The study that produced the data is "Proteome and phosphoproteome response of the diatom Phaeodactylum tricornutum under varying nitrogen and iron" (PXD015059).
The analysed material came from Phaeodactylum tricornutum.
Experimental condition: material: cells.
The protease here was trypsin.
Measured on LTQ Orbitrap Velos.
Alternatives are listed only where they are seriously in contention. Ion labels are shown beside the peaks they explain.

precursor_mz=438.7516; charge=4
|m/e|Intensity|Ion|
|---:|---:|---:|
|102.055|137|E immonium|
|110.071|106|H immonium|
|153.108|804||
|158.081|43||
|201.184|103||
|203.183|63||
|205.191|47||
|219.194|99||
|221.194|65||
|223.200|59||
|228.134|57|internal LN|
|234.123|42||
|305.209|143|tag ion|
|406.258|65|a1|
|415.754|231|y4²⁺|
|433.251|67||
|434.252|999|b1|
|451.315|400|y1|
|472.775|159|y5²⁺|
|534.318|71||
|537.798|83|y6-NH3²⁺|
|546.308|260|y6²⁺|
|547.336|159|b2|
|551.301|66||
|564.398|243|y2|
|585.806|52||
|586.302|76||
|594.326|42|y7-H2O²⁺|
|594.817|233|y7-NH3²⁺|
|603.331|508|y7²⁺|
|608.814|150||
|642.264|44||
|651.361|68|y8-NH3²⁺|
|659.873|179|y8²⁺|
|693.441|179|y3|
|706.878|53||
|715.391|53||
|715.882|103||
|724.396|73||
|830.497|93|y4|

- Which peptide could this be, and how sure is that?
  (itraq8)-Q(deam)LNFNHELK(itraq8)
Est. probability: 99%

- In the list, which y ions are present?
  y1, y2, y3, y4, y5, y6, y7 and y8.